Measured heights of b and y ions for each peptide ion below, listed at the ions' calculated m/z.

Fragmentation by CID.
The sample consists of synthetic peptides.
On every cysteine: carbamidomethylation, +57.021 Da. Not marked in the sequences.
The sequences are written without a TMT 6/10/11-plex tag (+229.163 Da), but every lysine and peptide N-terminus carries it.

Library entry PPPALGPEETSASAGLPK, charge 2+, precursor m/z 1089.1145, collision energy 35
376.276; 70 [y1]
473.328; 1000 [y2]
586.413; 50 [y3]
592.366; 240 [b4]
643.434; 170 [y4]
705.450; 430 [b5]
714.471; 110 [y5]
762.471; 260 [b6]
801.503; 120 [y6]
859.524; 10 [b7]
872.540; 60 [y7]
877.480; 30 [y16^2+]
926.007; 70 [y17^2+]
959.572; 90 [y8]
988.567; 140 [b8]
1060.620; 140 [y9]
1117.609; 130 [b9]
1189.663; 90 [y10]
1218.657; 90 [b10]
1305.689; 60 [b11]
1318.705; 20 [y11]
1376.726; 120 [b12]
1415.758; 170 [y12]
1463.758; 80 [b13]
1472.779; 430 [y13]
1534.795; 130 [b14]
1585.864; 80 [y14]
1591.817; 180 [b15]
1656.901; 30 [y15]
1704.901; 680 [b16]
1753.953; 90 [y16]
1851.006; 250 [y17]

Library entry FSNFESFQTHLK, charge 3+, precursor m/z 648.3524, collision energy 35
313.713; 210 [y3^2+]
364.237; 140 [y4^2+]
376.276; 820 [y1]
377.239; 200 [b1]
464.271; 50 [b2]
489.360; 1000 [y2]
501.800; 80 [y6^2+]
545.316; 340 [y7^2+]
578.314; 150 [b3]
609.838; 20 [y8^2+]
626.419; 620 [y3]
683.372; 30 [y9^2+]
725.382; 150 [b4]
727.466; 690 [y4]
740.393; 10 [y10^2+]
783.909; 250 [y11^2+]
854.425; 480 [b5]
855.525; 270 [y5]
941.457; 310 [b6]
1002.593; 20 [y6]
1088.525; 180 [b7]
1089.625; 120 [y7]
1216.584; 170 [b8]
1218.668; 30 [y8]
1317.631; 150 [b9]

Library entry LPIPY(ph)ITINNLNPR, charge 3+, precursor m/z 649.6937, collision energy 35
272.172; 1000 [y2]
307.174; 12 [y5^2+]
343.254; 160 [b1]
364.196; 37 [y6^2+]
386.215; 531 [y3]
420.738; 111 [y7^2+]
440.307; 49 [b2]
471.262; 198 [y8^2+]
499.299; 272 [y4]
527.804; 185 [y9^2+]
553.391; 667 [b3]
613.342; 617 [y5]
697.845; 272 [y11^2+]
727.385; 679 [y6]
754.387; 49 [y12^2+]
840.469; 160 [y7]
893.474; 173 [b5]
941.516; 148 [y8]
1006.558; 247 [b6]
1054.600; 25 [y9]
1107.605; 160 [b7]
1220.689; 185 [b8]
1334.732; 62 [b9]

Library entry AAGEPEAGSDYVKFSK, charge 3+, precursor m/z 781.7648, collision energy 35
301.207; 60 [b1]
372.244; 70 [b2]
376.276; 40 [y1]
429.266; 70 [b3]
463.308; 80 [y2]
484.321; 90 [y4^2+]
533.855; 40 [y5^2+]
558.308; 410 [b4]
610.376; 160 [y3]
615.387; 1000 [y6^2+]
655.361; 20 [b5]
672.900; 50 [y7^2+]
716.416; 30 [y8^2+]
744.927; 90 [y9^2+]
784.404; 30 [b6]
844.967; 20 [y11^2+]
855.441; 50 [b7]
867.459; 190 [b13^2+]
893.493; 740 [y12^2+]
912.462; 20 [b8]
940.993; 80 [b14^2+]
958.014; 40 [y13^2+]
967.634; 110 [y4]
984.509; 60 [b15^2+]
986.525; 160 [y14^2+]
999.494; 10 [b9]
1022.044; 190 [y15^2+]
1066.703; 30 [y5]
1114.521; 290 [b10]
1229.766; 30 [y6]
1277.585; 30 [b11]
1376.653; 20 [b12]
1488.846; 10 [y9]

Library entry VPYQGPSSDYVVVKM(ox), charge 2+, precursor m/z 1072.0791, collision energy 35
329.239; 230 [b1]
523.311; 130 [y2]
589.355; 80 [b3]
622.380; 130 [y3]
713.876; 20 [y11^2+]
717.413; 260 [b4]
721.448; 120 [y4]
774.435; 140 [b5]
777.905; 70 [y12^2+]
820.516; 60 [y5]
859.437; 20 [y13^2+]
871.488; 30 [b6]
907.963; 800 [y14^2+]
958.520; 40 [b7]
983.580; 330 [y6]
989.556; 1000 [b14^2+]
1045.552; 50 [b8]
1098.607; 50 [y7]
1160.578; 430 [b9]
1185.639; 40 [y8]
1323.642; 50 [b10]
1369.724; 150 [y10]
1422.710; 130 [b11]
1426.745; 280 [y11]
1521.779; 170 [b12]
1554.803; 30 [y12]
1620.847; 160 [b13]
1717.867; 20 [y13]
1814.920; 440 [y14]

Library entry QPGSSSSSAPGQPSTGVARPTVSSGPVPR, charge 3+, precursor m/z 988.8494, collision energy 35
358.229; 80 [b1]
686.367; 10 [b5]
690.391; 10 [y14^2+]
798.447; 10 [y8]
832.958; 50 [y17^2+]
860.431; 10 [b7]
899.495; 10 [y9]
925.498; 20 [y19^2+]
947.463; 30 [b8]
974.024; 110 [y20^2+]
996.547; 30 [y10]
1009.543; 60 [y21^2+]
1018.500; 40 [b9]
1053.059; 40 [y22^2+]
1096.575; 30 [y23^2+]
1140.091; 40 [y24^2+]
1183.607; 30 [y25^2+]
1227.123; 20 [y26^2+]
1255.633; 30 [y27^2+]
1300.633; 30 [b12]
1304.160; 1000 [y28^2+]
1347.188; 30 [b27^2+]
1395.715; 30 [b28^2+]

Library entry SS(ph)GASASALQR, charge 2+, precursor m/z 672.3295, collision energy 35
287.669; 20 [y5^2+]
303.178; 30 [y2]
317.202; 100 [b1]
366.704; 10 [y7^2+]
416.262; 70 [y3]
430.733; 10 [y9^2+]
484.201; 240 [b2]
487.299; 80 [y4]
514.232; 50 [y10^2+]
541.222; 30 [b3]
574.331; 150 [y5]
612.259; 200 [b4]
645.368; 190 [y6]
699.291; 30 [b5]
732.400; 260 [y7]
770.328; 30 [b6]
803.437; 80 [y8]
857.360; 20 [b7]
860.458; 1000 [y9]
928.397; 40 [b8]
1027.457; 20 [y10]
1041.482; 80 [b9]
1169.540; 100 [b10]

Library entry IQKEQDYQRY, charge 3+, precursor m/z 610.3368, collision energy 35
315.156; 44 [y4^2+]
343.254; 67 [b1]
414.789; 89 [b3^2+]
466.241; 133 [y3]
471.313; 44 [b2]
479.310; 267 [b4^2+]
543.340; 200 [b5^2+]
600.853; 1000 [b6^2+]
629.304; 778 [y4]
679.849; 67 [y8^2+]
682.385; 222 [b7^2+]
744.331; 111 [y5]
746.414; 289 [b8^2+]
828.571; 111 [b3]
872.390; 89 [y6]
1001.432; 22 [y7]

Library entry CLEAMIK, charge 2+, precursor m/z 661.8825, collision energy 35
376.276; 520 [y1]
390.201; 440 [b1]
489.360; 340 [y2]
503.285; 260 [b2]
620.400; 340 [y3]
632.328; 1000 [b3]
691.437; 750 [y4]
703.365; 420 [b4]
820.480; 490 [y5]
834.405; 600 [b5]
933.564; 540 [y6]
947.489; 490 [b6]

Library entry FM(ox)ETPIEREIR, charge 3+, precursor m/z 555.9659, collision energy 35
175.119; 40 [y1]
287.177; 100 [y4^2+]
288.203; 460 [y2]
377.239; 30 [b1]
417.246; 20 [y3]
456.767; 30 [y7^2+]
507.291; 700 [y8^2+]
524.274; 30 [b2]
571.812; 10 [y9^2+]
625.326; 30 [b8^2+]
645.330; 10 [y10^2+]
653.317; 210 [b3]
689.847; 1000 [b9^2+]
746.389; 50 [b10^2+]
754.364; 90 [b4]
1093.544; 20 [b7]